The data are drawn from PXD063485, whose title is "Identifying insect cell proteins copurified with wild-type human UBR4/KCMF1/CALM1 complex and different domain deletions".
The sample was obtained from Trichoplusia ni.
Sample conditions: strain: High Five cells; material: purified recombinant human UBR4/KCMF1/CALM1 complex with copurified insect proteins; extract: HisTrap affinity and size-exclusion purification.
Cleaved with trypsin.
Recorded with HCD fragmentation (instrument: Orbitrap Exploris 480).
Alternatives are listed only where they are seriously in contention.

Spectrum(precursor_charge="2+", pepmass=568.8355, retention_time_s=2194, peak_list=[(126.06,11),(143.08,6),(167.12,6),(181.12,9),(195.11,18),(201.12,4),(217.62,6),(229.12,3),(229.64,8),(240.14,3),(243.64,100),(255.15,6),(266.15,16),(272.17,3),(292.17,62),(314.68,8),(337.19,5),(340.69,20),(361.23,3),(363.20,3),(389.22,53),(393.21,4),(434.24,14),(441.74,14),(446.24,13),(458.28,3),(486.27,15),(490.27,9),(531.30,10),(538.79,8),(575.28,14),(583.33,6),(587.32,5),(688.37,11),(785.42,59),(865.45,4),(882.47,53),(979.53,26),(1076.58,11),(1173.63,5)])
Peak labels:
201.12	a2
229.12	b2
Top hit: EVVEHLVALK (confidence 0.40)
Neutral mass: 1135.656 Da